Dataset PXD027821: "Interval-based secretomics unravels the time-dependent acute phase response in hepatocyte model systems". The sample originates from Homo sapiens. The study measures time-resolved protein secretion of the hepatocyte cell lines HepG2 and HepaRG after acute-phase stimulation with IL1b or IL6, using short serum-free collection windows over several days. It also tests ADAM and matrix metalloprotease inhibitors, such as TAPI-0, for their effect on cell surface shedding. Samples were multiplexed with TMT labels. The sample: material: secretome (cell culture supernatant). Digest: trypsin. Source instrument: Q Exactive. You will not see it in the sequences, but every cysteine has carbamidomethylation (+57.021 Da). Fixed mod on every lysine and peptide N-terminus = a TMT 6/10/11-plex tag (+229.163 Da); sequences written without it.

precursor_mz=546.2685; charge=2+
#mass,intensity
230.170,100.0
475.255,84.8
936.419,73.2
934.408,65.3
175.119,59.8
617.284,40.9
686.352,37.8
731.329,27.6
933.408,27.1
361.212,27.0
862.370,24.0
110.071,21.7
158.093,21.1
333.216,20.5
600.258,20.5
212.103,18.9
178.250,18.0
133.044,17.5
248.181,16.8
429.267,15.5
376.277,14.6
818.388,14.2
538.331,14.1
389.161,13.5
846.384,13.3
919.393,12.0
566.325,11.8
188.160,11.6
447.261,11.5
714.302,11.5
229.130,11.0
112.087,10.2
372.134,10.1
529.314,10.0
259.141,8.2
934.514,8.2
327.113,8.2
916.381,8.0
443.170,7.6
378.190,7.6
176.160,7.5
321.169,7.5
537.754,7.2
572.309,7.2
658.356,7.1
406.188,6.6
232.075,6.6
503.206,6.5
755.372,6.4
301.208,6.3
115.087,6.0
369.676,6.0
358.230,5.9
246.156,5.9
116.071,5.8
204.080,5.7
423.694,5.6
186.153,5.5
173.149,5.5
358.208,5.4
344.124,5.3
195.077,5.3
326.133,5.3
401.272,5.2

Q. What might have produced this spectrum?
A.
1. MNPNCAR (99%)

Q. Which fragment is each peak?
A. Imm-R-NH3 at 112.087, Imm-C(cam) at 133.044, y1-NH3 at 158.093, y1 at 175.119, y2-NH3 at 229.130, tag ion at 230.170, y2 at 246.156, a1 at 333.216, b1 at 361.212, internal PNC at 372.134, y3-NH3 at 389.161, y3 at 406.188, internal PNCA at 443.170, a2 at 447.261, b2 at 475.255, y4-NH3 at 503.206, p-NH3 2+ at 537.754, b3 at 572.309, y5-NH3 at 600.258, y5 at 617.284, a4 at 658.356, b4 at 686.352, y6-NH3 at 714.302, y6 at 731.329, a5 at 818.388, b5 at 846.384

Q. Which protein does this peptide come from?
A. LIM and SH3 domain protein 1 (LASP1, Q14847), residues 1 to 7.

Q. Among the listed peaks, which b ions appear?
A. b1, b2, b3, b4 and b5.